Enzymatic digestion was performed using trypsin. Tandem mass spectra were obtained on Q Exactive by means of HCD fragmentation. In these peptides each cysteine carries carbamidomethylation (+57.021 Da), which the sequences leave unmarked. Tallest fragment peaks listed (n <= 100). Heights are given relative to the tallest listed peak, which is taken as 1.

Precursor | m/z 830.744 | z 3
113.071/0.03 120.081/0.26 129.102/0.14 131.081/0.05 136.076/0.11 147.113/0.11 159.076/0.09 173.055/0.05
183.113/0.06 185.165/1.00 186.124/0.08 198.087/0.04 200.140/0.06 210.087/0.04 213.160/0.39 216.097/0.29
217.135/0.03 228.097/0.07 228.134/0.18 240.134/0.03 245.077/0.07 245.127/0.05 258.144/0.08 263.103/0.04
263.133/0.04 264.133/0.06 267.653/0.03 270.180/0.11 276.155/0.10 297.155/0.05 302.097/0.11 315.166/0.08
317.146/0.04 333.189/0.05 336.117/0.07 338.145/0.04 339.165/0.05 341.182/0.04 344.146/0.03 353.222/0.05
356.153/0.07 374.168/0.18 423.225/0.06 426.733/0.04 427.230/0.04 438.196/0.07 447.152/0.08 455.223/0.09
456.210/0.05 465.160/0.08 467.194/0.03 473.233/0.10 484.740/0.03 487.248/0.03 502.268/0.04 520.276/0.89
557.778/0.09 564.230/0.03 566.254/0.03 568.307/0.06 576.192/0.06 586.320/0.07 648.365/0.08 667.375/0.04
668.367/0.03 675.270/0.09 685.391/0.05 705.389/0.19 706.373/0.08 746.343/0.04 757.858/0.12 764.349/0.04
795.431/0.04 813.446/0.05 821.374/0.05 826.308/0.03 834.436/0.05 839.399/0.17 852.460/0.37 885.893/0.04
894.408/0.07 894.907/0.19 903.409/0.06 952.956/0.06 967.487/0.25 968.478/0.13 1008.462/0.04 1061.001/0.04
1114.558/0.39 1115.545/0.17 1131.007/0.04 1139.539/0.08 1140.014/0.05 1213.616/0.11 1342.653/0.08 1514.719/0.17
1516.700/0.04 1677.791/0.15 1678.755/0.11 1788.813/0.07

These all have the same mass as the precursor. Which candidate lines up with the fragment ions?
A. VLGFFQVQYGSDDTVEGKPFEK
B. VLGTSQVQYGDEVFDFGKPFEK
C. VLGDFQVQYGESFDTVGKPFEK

(B)
How many b and y ions does each candidate match? 10 for A, 25 for B and 9 for C.

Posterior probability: 99%
Peak assignments: 120.081 -> imm(F), 129.102 -> y1-H2O, 131.081 -> int GT-CO, 136.076 -> imm(Y), 147.113 -> y1, 159.076 -> int GT, 173.055 -> int GD, 185.165 -> a2, 186.124 -> int GK, 198.087 -> int SQ-H2O, 200.140 -> int QV-CO, 213.160 -> b2, 216.097 -> int SQ, 217.135 -> int PF-CO, 228.134 -> int QV, 245.077 -> int DE, 245.127 -> int PF, 258.144 -> y2-H2O, 263.103 -> int FD, 270.180 -> b3, 276.155 -> y2, 297.155 -> int SQV-H2O, 302.097 -> int GDE, 315.166 -> int SQV, 317.146 -> int TSQ, 336.117 -> int YGD, 344.146 -> int DEV, 353.222 -> b4-H2O, 374.168 -> int PFE, 423.225 -> y3, 426.733 -> y7++, 465.160 -> int YGDE, 467.194 -> int FDFG, 502.268 -> y4-H2O, 520.276 -> y4, 557.778 -> y9++, 568.307 -> b6-H2O, 586.320 -> b6, 648.365 -> y5, 667.375 -> b7-H2O, 668.367 -> b7-NH3, 685.391 -> b7, 705.389 -> y6, 757.858 -> y13++, 795.431 -> b8-H2O, 813.446 -> b8, 834.436 -> y7-H2O, 839.399 -> y14++, 852.460 -> y7, 894.408 -> y15-H2O++, 894.907 -> y15-NH3++, 903.409 -> y15++, 952.956 -> y16++, 967.487 -> y8, 1008.462 -> y17-NH3++, 1114.558 -> y9, 1131.007 -> y20-NH3++, 1139.539 -> y20++, 1213.616 -> y10, 1342.653 -> y11, 1514.719 -> y13, 1677.791 -> y14, 1788.813 -> y15-NH3